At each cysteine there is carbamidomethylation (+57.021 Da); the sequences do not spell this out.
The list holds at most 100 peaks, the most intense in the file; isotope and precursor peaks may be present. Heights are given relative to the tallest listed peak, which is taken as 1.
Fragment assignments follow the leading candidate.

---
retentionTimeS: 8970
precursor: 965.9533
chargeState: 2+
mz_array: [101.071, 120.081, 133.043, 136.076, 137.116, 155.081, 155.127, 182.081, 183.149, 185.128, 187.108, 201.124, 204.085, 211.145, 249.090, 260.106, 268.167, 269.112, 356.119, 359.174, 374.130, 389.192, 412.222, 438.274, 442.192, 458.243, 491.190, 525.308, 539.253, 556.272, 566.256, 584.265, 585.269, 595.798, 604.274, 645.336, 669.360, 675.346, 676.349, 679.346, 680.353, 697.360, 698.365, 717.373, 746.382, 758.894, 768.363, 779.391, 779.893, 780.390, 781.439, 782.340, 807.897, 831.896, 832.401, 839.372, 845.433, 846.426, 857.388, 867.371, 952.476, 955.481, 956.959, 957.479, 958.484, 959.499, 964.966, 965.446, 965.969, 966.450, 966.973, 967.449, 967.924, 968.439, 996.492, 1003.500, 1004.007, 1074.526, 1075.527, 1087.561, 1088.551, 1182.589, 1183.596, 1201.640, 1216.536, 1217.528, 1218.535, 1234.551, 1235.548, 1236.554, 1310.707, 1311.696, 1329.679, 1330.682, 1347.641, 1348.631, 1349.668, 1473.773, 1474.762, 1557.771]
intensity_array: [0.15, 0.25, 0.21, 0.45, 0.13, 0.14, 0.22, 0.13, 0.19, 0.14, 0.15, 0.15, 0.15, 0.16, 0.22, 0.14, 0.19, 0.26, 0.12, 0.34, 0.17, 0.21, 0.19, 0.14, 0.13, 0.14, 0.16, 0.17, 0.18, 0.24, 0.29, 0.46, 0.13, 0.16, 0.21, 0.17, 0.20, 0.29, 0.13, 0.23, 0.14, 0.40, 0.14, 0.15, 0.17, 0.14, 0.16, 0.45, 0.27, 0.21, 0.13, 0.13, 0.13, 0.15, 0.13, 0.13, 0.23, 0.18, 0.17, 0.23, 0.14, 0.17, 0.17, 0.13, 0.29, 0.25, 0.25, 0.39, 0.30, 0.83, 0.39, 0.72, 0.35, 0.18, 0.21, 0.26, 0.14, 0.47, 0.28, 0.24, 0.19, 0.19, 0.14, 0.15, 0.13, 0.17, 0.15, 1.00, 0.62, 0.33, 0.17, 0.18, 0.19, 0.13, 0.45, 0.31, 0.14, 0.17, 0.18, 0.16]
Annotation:
133.043  C(cam) immonium
136.076  Y immonium
182.081  y1
268.167  internal GPL
269.112  y2
356.119  b5-H2O
374.130  b5
556.272  a7
566.256  b7-H2O
584.265  b7
585.269  b7 13C
669.360  a8
675.346  y6
676.349  y6 13C
679.346  b8-H2O
680.353  b8-H2O 13C
697.360  b8
698.365  b8 13C
746.382  y7
779.391  y14^2+
779.893  y14^2+ 13C
780.390  y14^2+ 13C2
807.897  y15^2+
831.896  b17^2+
832.401  b17^2+ 13C
839.372  b9-H2O
857.388  b9
956.959  p-H2O^2+
959.499  y9
1074.526  y10
1075.527  y10 13C
1216.536  y11-H2O
1217.528  y11-NH3
1218.535  y11-NH3 13C
1234.551  y11
1235.548  y11 13C
1236.554  y11 13C2
1347.641  y12
1557.771  y14
Peptide: GDSGGPLLCN[Deamidated]NVAHGIVSY
How sure: 85%
Competing matches: GDSGGPLLCNN[Deamidated]VAHGIVSY (confidence 10%)
The peaks do not settle the modification site.
Modifications: deamidation on N10; Mass error: +1.5 ppm; Matched intensity: 44%; Protein: Cathepsin G (CTSG, P08311); Residues: 199-217; Measured neutral mass: 1929.892 Da; Order not shown by the fragments: G1-G4, P6-L7, N11-V12, H14-V17

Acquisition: Taxonomy: Homo sapiens. Sample details: material: breast tumour tissue (FFPE) spiked with super-SILAC mix. Fragmentation | HCD.